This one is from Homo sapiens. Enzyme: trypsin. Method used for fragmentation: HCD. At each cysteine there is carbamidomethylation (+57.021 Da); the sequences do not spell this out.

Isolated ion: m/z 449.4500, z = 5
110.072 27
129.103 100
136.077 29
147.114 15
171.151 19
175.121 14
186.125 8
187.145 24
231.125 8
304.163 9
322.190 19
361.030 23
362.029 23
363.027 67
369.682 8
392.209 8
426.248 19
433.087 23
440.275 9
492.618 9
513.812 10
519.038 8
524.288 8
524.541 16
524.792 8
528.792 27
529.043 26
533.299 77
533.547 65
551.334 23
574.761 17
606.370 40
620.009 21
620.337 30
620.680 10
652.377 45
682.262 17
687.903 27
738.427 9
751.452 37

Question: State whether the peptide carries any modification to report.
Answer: No, none.

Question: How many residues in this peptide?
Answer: It contains 20 residues.

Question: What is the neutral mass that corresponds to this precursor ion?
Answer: Take the m/z, subtract 1.00728, multiply what remains by 5, and you get 2242.214 Da.

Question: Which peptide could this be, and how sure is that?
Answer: LGSKHSSATYGKFKVTTKFR [high, 90%]

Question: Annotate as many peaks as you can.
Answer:
652.377: y5
606.370: y10^2
751.452: y6
136.077: imm Y
687.903: y11^2
110.072: imm H
551.334: y4
620.009: y16^3
322.190: y2
175.121: y1
513.812: y8^2
738.427: y12^2
492.618: y12^3
440.275: y7^2

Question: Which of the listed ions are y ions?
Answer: y1, y2, y4, y5, y6, y7, y8, y10, y11, y12 and y16.

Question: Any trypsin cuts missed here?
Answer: Total missed: 4 (after K4, K12, K14 and K18).

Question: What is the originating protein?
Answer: Tyrosine-protein phosphatase non-receptor type 14 (PTPN14, Q15678), residues 1026 to 1045.